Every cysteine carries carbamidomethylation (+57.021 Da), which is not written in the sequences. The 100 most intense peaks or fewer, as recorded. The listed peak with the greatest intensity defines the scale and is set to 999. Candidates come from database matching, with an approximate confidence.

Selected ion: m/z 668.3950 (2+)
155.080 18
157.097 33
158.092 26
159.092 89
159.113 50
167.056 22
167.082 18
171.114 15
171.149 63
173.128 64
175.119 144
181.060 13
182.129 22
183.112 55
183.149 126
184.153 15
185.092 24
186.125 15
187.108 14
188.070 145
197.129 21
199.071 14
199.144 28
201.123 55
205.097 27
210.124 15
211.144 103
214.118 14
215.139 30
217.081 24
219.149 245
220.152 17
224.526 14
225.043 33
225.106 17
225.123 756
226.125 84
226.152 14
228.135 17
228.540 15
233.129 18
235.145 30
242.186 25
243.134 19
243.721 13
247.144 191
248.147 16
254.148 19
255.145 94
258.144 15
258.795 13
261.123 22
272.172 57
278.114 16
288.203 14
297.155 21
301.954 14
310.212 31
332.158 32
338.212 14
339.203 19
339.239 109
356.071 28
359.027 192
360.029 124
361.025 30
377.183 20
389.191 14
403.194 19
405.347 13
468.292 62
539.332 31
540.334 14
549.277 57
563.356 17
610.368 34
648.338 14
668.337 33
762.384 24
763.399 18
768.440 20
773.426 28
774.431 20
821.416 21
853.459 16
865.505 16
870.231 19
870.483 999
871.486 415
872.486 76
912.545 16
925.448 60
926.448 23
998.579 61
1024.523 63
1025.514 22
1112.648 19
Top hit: (+27.99)-VPLKPYAAPVPR (confidence 85%)
Molecular formula: C64H102N16O15; Precursor mass error: +3.3 ppm; Share of listed intensity explained: 58%; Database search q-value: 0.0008; Species: Mus musculus; Neutral mass: 1334.775 Da; Stretches of unproven order: V1-P2, P9-V10
Assignments:
y1-NH3 158.09
y1 175.12
internal PL-CO 183.15
internal PL-CO isotope 184.15
a2 197.13
internal PL 211.14
b2 225.12
b2 isotope 226.13
internal PY-CO 233.13
internal LK 242.19
y2-NH3 255.15
internal PY 261.12
y2 272.17
a3 310.21
internal PYA 332.16
b3 338.21
internal AAPV 339.20
internal PLK 339.24
y4 468.29
y5 539.33
y5 isotope 540.33
b5 563.36
y6 610.37
y7 773.43
y7 isotope 774.43
y8-NH3 853.46
y8 870.48
y8 isotope 871.49
y8 2nd isotope 872.49
y9 998.58

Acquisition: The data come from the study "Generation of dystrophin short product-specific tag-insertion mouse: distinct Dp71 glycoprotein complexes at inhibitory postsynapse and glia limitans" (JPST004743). The analysed material came from Mus musculus. Digestion protease: trypsin. These are HCD spectra acquired on Q Exactive.